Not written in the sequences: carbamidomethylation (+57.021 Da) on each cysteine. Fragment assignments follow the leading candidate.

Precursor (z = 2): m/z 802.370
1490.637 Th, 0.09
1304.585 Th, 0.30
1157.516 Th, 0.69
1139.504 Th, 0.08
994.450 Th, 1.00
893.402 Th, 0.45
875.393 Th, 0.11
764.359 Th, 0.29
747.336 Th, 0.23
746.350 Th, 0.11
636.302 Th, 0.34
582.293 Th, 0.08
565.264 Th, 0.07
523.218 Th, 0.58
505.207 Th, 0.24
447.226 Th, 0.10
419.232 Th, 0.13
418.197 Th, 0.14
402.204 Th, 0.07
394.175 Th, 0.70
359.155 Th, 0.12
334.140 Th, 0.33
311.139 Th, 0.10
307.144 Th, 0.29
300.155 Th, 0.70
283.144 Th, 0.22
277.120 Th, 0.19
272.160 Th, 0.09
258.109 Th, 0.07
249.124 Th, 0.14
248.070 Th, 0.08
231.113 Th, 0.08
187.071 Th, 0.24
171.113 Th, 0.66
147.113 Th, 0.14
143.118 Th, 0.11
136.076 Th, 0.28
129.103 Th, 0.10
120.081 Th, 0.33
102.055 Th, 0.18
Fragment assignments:
147.11 y1 +K
307.14 y2 +C
394.18 y3 +S
523.22 y4 +E
636.30 y5 +I
764.36 y6 +Q
893.40 y7 +E
994.45 y8 +T
1157.52 y9 +Y
1304.59 y10 +F
1490.64 y12 +GE
171.11 b2 +LG
300.16 b3 +E
447.23 b4 +F
129.10 y1-H2O
505.21 y4-H2O
746.35 y6-H2O
747.34 y6-NH3
875.39 y7-H2O
1139.50 y9-H2O
143.12 a2
272.16 a3
419.23 a4
187.07 int(GE)
248.07 int(SC)
249.12 int(EF-CO)
258.11 int(EQ)
277.12 int(EF)
283.14 int(FY-CO)
311.14 int(FY)
334.14 int(GEF)
359.16 int(TEQ)
102.06 immonium E
120.08 immonium F
136.08 immonium Y
Peptide candidates:
#1 LGEFYTEQIESCK (confidence 0.99)
PTMs: only the fixed ones; Formula: C70H106N16O25S; Matched intensity: 96%; Bond coverage: 12 of 12; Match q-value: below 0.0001; Order taken from the database: none

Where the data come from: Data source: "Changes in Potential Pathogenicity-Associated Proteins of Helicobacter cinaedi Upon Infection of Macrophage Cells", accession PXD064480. The origin of the sample is Helicobacter cinaedi CCUG 18818 = ATCC BAA-847. The sample: strain: ATCC BAA-847. For digestion, trypsin was used. Analysis was carried out on Q Exactive HF.